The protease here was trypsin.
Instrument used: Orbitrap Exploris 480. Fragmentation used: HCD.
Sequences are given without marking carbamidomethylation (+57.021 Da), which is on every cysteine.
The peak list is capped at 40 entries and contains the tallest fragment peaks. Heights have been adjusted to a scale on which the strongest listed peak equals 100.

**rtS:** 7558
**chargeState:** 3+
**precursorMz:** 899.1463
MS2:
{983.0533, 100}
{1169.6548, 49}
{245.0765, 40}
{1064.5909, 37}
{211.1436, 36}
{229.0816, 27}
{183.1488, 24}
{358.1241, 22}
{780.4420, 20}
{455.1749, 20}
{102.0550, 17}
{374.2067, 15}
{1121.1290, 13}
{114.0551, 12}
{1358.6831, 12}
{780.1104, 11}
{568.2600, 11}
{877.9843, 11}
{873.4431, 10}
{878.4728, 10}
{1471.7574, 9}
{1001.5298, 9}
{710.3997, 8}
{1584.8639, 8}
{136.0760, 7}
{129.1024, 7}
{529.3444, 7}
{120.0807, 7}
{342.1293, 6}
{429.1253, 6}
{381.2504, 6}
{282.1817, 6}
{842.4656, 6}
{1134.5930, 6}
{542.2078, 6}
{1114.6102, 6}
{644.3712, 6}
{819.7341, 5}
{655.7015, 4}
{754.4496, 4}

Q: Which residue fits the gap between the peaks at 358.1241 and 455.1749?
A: The peaks are 97.0508 apart, matching proline (P) with residue mass 97.0528.

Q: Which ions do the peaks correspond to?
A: 529.3444 y4 | 644.3712 y5 | 873.4431 y7 | 1001.5298 y8 | 1114.6102 y9 | 1358.6831 y11 | 1471.7574 y12 | 1584.8639 y13 | 842.4656 y14^2 | 877.9843 y15^2 | 983.0533 y17^2 | 1064.5909 y18^2 | 1121.1290 y19^2 | 1169.6548 y20^2 | 114.0551 b1 | 229.0816 b2 | 358.1241 b3 | 455.1749 b4 | 568.2600 b5 | 183.1488 int(PL-28) | 211.1436 int(PL) | 245.0765 int(DE) | 282.1817 int(PIA) | 342.1293 int(DEP) | 374.2067 int(PLY) | 381.2504 int(PIAV) | 102.0550 imm. E | 136.0760 imm. Y

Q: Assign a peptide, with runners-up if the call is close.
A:
1. (ac)-ADEPLYPIAVLIDELKNDDIQLR	confident

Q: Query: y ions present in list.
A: y4, y5, y7, y8, y9, y11, y12, y13, y14, y15, y17, y18, y19 and y20.

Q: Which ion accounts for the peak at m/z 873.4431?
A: The ion y7 gives the peak at m/z 873.4431; it corresponds to the last 7 residues (NDDIQLR), charge 1+.

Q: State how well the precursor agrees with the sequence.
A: Calc. m/z 899.1445, error +2.0 ppm.

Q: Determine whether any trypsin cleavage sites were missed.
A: missed=1; after K16.